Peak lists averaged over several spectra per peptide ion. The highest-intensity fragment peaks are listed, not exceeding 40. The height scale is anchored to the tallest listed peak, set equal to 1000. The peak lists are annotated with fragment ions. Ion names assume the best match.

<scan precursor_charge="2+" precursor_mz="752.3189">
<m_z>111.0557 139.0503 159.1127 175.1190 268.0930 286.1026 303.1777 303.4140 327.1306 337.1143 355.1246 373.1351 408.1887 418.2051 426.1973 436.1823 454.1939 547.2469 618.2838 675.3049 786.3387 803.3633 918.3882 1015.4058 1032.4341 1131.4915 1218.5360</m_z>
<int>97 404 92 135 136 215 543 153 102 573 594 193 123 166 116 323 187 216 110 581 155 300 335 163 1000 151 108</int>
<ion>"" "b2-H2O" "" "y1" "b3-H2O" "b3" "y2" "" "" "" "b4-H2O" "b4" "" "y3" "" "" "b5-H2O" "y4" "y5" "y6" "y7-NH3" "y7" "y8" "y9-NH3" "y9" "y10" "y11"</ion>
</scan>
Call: (ac)-GGESVNDQGAEDQR
Assignment confidence: 99%
Close rivals: nothing close
Modifications: acetylation on the N-terminus
Elemental formula: C57H90N20O28
Calculated monoisotopic mass: 1502.6233 Da
Explained intensity: 78%
From protein: Chaperone protein ClpB (clpB, P63284)
Organism: Escherichia coli

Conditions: The biological source of the sample is Escherichia coli. Fragmentation = HCD.